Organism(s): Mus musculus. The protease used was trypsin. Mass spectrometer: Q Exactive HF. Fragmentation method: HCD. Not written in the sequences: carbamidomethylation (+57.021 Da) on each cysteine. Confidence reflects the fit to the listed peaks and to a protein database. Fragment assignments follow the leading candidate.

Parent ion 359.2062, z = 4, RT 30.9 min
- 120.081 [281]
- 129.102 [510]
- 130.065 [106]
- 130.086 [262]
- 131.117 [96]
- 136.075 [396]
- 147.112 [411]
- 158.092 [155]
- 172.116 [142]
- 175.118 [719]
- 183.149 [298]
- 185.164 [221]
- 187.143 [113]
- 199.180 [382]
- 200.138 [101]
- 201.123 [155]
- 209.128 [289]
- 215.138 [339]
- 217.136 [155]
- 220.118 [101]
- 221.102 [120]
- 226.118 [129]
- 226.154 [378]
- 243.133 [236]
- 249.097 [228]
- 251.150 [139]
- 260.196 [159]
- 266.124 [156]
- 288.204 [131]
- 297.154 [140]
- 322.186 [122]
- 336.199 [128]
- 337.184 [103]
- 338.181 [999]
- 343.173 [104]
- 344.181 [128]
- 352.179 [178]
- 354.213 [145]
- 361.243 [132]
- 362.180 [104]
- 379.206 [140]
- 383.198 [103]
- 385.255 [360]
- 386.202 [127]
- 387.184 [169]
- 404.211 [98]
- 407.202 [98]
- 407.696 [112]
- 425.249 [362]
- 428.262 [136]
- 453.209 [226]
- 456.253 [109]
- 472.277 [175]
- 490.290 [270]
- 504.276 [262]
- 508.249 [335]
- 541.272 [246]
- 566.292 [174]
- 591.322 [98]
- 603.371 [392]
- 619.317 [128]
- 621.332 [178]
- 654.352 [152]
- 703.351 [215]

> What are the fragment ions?
129.102  y1-H2O
130.086  y1-NH3
147.112  y1
209.128  b2-NH3
226.154  b2
297.154  int(PQA)
336.199  b3-H2O
337.184  b3-NH3
354.213  b3
379.206  int(LHQ)
383.198  y6-H2O++
386.202  y3-H2O
387.184  y3-NH3
404.211  y3
425.249  b4
508.249  int(ELHQ)
541.272  y4
654.352  y5

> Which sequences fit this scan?
KPQALLELHQEK 99%

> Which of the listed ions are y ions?
y1, y3, y4 and y5.

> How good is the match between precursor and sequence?
From the calculated m/z, 359.2082, an error of -5.7 ppm follows.

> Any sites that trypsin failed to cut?
No missed cleavages.

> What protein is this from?
Pre-mRNA-splicing factor SLU7 (Slu7, Q8BHJ9), residues 482 to 493.